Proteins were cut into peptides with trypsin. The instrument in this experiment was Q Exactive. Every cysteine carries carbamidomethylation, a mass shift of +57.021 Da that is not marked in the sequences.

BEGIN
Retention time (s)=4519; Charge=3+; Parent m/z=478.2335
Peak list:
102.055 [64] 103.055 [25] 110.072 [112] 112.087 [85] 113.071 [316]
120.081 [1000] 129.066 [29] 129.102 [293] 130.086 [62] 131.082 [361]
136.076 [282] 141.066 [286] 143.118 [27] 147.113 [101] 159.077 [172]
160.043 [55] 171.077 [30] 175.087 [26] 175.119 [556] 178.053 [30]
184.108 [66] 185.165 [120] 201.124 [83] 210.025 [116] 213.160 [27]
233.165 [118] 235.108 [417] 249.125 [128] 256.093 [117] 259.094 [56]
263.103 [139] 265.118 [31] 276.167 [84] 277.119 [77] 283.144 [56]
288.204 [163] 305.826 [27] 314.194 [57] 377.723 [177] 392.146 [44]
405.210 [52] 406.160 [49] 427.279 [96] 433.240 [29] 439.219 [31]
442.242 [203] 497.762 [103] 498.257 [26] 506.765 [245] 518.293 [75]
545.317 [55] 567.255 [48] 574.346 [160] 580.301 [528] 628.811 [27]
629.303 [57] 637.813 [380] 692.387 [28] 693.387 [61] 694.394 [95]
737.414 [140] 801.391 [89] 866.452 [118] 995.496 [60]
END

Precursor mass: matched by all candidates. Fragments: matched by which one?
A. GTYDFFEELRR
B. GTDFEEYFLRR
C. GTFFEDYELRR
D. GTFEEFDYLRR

B, namely GTDFEEYFLRR. b and y ions with a match: 3 for A, 7 for B, 3 for C and 3 for D.

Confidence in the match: 99%
Marked peaks: [(102.06, "Imm-E"), (112.09, "Imm-R-NH3"), (120.08, "Imm-F"), (131.08, "a2"), (136.08, "Imm-Y"), (141.07, "b2-H2O"), (159.08, "b2"), (175.12, "y1"), (235.11, "int DF-CO"), (249.13, "int FE-CO"), (256.09, "b3-H2O"), (259.09, "int EE"), (263.10, "int DF"), (277.12, "int FE"), (314.19, "y2-NH3"), (377.72, "y5^2"), (392.15, "int DFE"), (406.16, "int FEE"), (427.28, "y3-NH3"), (433.24, "y6-H2O^2"), (442.24, "y6^2"), (497.76, "y7-H2O^2"), (498.26, "y7-NH3^2"), (506.77, "y7^2"), (574.35, "y4-NH3"), (580.30, "y8^2"), (628.81, "y9-H2O^2"), (629.30, "y9-NH3^2"), (637.81, "y9^2"), (737.41, "y5-NH3"), (866.45, "y6-NH3"), (995.50, "y7-NH3")]